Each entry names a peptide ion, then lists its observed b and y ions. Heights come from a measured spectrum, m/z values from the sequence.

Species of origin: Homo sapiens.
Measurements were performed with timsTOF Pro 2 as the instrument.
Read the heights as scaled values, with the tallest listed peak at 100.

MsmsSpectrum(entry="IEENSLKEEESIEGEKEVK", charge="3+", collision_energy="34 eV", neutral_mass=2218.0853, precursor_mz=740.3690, mass_to_charge=[924.465, 466.258, 987.463, 638.817, 988.987, 246.181, 644.799, 767.386, 818.425, 689.383, 601.283, 1053.508, 1533.764, 1147.584, 536.761, 573.251, 1201.558, 823.928, 701.341, 632.361, 686.336, 931.509], rel=[100, 82, 80, 79, 71, 67, 62, 58, 52, 50, 46, 46, 44, 39, 37, 34, 34, 28, 24, 22, 21, 21], ann=["y16^2+", "y8^2+", "b17^2+", "y11^2+", "y17^2+", "y2", "b11^2+", "y13^2+", "y7", "y6", "b10^2+", "y18^2+", "y13", "y10", "b9^2+", "b5", "b10", "y14^2+", "b12^2+", "y5", "b6", "y8"])

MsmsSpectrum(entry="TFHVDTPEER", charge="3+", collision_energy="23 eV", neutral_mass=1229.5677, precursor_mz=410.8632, mass_to_charge=[530.257, 600.278, 265.632, 304.162, 631.305, 491.733, 485.251, 386.182, 351.166, 399.693, 433.204, 701.325, 565.267, 746.332, 845.400, 927.421], rel=[100, 92, 57, 44, 38, 35, 33, 32, 30, 27, 27, 25, 23, 17, 15, 9], ann=["y4", "b5", "y4^2+", "y2", "y5", "y8^2+", "b4", "b3", "b6^2+", "b7^2+", "y3", "b6", "y9^2+", "y6", "y7", "b8"])

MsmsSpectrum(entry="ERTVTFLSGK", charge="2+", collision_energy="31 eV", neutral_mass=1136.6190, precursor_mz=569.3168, mass_to_charge=[852.483, 734.383, 387.199, 551.319, 751.435, 587.315, 404.250, 991.521, 286.151], rel=[100, 95, 83, 79, 58, 37, 26, 24, 16], ann=["y8", "b6", "b3", "y5", "y7", "b5", "y4", "b9", "b2"])